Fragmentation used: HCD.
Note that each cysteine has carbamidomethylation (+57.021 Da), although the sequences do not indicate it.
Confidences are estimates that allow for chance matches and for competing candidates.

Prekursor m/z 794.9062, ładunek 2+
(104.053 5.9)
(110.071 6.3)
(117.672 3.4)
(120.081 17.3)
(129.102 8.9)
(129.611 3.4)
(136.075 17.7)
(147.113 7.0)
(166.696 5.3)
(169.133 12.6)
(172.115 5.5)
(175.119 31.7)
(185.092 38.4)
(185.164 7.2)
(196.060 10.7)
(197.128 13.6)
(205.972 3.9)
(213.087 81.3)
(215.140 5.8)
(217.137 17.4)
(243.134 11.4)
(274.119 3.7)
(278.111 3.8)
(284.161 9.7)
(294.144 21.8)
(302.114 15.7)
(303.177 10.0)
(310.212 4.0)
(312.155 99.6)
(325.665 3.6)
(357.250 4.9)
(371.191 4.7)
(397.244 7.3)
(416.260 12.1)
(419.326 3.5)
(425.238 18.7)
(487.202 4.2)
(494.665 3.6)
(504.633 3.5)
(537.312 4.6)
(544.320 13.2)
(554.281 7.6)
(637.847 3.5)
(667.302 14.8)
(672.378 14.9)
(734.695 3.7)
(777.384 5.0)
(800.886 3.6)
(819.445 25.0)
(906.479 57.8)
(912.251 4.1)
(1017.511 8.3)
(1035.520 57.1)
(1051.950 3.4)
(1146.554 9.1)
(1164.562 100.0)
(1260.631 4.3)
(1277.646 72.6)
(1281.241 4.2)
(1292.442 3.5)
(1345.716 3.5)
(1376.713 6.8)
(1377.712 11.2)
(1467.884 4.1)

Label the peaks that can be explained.
m/z 175.119: y1
m/z 303.177: y2
m/z 416.260: y3
m/z 544.320: y4
m/z 672.378: y5
m/z 819.445: y6
m/z 906.479: y7
m/z 1035.520: y8
m/z 1164.562: y9
m/z 1277.646: y10
m/z 1376.713: y11
m/z 213.087: b2
m/z 312.155: b3
m/z 425.238: b4
m/z 554.281: b5
m/z 1017.511: y8-H2O
m/z 1146.554: y9-H2O
m/z 1260.631: y10-NH3
m/z 294.144: b3-H2O
m/z 185.092: a2
m/z 284.161: a3
m/z 397.244: a4
m/z 169.133: int(PV-CO)
m/z 197.128: int(PV)
m/z 215.140: int(LE-CO)
m/z 243.134: int(LE)
m/z 310.212: int(PVL)
m/z 120.081: immonium F
m/z 1377.712: y11 isotope

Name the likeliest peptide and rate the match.
DPVLEESFQQLQR, 99%

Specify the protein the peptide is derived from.
Periplakin (PPL, O60437), residues 943 to 955.

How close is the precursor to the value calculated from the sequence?
Calculation gives m/z 794.9019, hence an error of +5.4 ppm.

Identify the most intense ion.
What appears at m/z 1164.562 is y9, namely the last 9 residues (EESFQQLQR), charge 1+.

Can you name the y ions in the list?
y1, y2, y3, y4, y5, y6, y7, y8, y9, y10 and y11.